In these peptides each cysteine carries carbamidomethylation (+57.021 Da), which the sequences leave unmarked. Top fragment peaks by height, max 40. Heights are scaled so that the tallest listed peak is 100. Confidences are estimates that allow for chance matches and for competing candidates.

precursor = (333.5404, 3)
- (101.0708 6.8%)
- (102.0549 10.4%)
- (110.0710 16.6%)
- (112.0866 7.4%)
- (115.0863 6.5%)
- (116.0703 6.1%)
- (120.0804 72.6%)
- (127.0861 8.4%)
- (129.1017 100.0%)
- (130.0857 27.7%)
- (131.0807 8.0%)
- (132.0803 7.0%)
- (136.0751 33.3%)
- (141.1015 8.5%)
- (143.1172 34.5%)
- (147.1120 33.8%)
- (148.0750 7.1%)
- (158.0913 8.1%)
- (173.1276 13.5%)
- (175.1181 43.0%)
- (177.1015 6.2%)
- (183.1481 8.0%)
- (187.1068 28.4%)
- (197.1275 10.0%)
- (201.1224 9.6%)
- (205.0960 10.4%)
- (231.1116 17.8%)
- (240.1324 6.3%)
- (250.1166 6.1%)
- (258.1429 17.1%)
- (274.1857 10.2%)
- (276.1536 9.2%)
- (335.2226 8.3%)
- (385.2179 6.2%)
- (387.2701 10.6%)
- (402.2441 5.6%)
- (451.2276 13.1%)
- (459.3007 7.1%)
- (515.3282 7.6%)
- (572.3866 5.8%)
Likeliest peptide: KLWLSVPR
Confidence: 55%
Lower-ranked matches: KEPKNLLR as its M+1 isotope - 10%; other - 35%
The fragments do not clearly separate these candidates.
Measured neutral mass: 997.599 Da
Labelled peaks, taking the likeliest candidate: 175.1181 y1; 158.0913 y1-NH3; 112.0866 imm R-NH3

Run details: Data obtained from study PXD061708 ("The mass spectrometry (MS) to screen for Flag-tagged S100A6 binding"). Sample species: Homo sapiens. Sample details: strain: HEK-293T; material: cell lysate; treatment: anti-Flag pull-down of Flag-S100A6; genotype: overexpression of Flag-S100A6; extract: anti-Flag immunoprecipitate, SDS-PAGE gel band. The proteins were cleaved with trypsin. Note that the data were acquired on Q Exactive with HCD fragmentation.